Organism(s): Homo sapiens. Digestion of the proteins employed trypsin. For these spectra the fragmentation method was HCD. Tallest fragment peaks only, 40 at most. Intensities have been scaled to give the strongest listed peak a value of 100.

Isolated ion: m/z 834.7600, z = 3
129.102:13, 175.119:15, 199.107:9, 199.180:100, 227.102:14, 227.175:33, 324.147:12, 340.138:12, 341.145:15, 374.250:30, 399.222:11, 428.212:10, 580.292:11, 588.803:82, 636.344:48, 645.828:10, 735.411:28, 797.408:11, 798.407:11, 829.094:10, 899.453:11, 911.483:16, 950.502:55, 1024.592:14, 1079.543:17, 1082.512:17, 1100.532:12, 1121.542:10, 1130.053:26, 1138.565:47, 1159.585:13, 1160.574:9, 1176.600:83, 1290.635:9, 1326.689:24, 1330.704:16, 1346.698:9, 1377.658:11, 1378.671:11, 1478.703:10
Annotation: 175.119 is y1 +R; 374.250 is y3 +AK; 636.344 is y5 +FD; 735.411 is y6 +V; 950.502 is y8 +NT; 1079.543 is y9 +Q(deam); 1176.600 is y10 +P; 588.803 is y10^2; 1290.635 is y11 +N; 645.828 is y11^2; 1138.565 is y21^2; 227.175 is b2 +LI; 399.222 is b4 +GD; 911.483 is b9; 1326.689 is b13; 1100.532 is b21^2; 1159.585 is y10-17; 580.292 is y10-17^2; 1130.053 is y21-17^2; 199.180 is a2; 829.094 is precursor-17^3; 199.107 is internal-PQ(deam)-28; 227.102 is internal-PQ(deam); 341.145 is internal-NPQ(deam)
Proposed sequence: LIGDAAKNQVAMNPQ(deam)NTVFDAKR (90%); LIGDAAKNQVAMNPQN(deam)TVFDAKR (5%)
Molecular formula: C107H176N32O35S
Monoisotopic mass: 2501.2697 Da
Mass error: -4.6 ppm
Cleavages seen: 12 of 22
Protein: Heat shock 70 kDa protein 1-like (HSPA1L, P34931)
Order not shown by the fragments: G3-D4, A5-Q9, V10-M12, N16-T17, F19-D20